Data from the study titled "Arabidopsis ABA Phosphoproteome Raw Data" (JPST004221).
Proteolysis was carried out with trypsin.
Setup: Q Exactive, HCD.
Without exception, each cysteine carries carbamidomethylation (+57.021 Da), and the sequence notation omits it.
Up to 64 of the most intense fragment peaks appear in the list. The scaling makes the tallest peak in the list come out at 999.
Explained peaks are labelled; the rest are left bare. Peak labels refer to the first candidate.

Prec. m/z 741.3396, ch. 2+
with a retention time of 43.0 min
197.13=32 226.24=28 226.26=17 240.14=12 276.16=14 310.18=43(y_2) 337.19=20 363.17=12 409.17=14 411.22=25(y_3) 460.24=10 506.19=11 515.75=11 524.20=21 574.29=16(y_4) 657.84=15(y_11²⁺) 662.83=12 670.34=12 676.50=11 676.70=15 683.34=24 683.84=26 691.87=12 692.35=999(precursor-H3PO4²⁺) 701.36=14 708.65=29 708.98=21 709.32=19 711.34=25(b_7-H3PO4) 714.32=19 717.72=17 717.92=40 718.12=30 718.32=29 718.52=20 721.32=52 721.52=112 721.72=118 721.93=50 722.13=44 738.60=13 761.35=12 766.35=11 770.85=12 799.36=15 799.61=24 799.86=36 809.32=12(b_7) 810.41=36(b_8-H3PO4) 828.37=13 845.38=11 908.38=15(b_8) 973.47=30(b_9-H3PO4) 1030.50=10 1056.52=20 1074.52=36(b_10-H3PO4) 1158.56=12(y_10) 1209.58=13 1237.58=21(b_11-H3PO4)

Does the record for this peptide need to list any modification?
Yes, this peptide has phosphorylation on S1.

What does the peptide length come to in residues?
Residues: 12.

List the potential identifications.
S[+79.9663]RAEGVEVYTYK
Certainty: 99%

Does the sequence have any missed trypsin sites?
n = 1; after R2.

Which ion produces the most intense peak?
m/z 692.35 is labelled precursor-H3PO4²⁺, which refers to the whole peptide after loss of phosphoric acid.